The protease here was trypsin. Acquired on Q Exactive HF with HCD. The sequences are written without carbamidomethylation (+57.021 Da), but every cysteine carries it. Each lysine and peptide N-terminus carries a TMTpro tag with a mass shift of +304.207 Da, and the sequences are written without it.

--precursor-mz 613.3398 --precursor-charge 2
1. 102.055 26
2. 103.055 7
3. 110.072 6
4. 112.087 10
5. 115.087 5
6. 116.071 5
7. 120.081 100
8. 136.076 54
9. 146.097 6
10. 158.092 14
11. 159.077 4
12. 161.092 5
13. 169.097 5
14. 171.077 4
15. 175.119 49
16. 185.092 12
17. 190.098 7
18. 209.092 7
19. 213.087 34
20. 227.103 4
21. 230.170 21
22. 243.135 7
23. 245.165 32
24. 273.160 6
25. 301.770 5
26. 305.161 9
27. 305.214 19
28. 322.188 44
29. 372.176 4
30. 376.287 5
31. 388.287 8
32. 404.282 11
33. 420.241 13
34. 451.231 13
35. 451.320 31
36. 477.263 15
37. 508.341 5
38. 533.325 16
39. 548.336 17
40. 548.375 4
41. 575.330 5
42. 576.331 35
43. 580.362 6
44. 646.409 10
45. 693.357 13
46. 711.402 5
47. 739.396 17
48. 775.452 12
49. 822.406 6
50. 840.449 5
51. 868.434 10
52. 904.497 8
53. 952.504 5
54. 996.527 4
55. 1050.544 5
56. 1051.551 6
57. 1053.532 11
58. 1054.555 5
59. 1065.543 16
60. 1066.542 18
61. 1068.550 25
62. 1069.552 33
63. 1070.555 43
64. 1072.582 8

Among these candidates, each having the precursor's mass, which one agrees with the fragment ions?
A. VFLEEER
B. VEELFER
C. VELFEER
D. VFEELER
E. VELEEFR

Chosen: E (VELEEFR). Looking at matched b and y ions, we get 4 for A, 8 for B, 7 for C, 4 for D and 10 for E.

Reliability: confident, 99%
Peaks accounted for:
| m/z | ion |
|---|---|
| 102.055 | imm(E) |
| 112.087 | imm(R-NH3) |
| 120.081 | imm(F) |
| 158.092 | y1-NH3 |
| 175.119 | y1 |
| 305.161 | y2-NH3 |
| 305.214 | cleaved tag |
| 322.188 | y2 |
| 372.176 | internal-ELE |
| 376.287 | a1 |
| 404.282 | b1 |
| 451.231 | y3 |
| 533.325 | b2 |
| 646.409 | b3 |
| 693.357 | y5 |
| 775.452 | b4 |
| 822.406 | y6 |
| 904.497 | b5 |